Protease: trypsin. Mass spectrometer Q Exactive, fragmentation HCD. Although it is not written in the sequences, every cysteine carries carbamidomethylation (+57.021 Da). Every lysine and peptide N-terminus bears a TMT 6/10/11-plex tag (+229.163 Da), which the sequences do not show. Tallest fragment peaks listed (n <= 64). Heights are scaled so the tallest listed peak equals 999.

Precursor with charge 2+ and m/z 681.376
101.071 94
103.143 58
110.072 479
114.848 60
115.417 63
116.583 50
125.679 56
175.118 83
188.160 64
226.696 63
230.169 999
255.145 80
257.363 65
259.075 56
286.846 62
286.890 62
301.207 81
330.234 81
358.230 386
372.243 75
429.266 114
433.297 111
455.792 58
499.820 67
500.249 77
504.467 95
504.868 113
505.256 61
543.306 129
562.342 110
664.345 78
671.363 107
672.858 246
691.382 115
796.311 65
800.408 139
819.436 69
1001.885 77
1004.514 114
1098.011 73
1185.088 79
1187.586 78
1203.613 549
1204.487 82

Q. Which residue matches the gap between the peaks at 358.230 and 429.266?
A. The observed gap, 71.036, agrees with the residue mass of alanine (A), 71.037.

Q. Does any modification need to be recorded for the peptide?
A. The answer is no.

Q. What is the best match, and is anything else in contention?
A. QANQEEGK, 99%

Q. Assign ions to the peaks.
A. 433.297 [y2], 562.342 [y3], 691.382 [y4], 819.436 [y5], 1004.514 [y7], 358.230 [b1], 429.266 [b2], 543.306 [b3], 671.363 [b4], 800.408 [b5], 330.234 [a1], 672.858 [p-17^2], 101.071 [immonium Q], 230.169 [intact tag]

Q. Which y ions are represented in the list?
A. y2, y3, y4, y5 and y7.

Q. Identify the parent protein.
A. Neuron navigator 3 (NAV3, Q8IVL0), residues 1434 to 1441.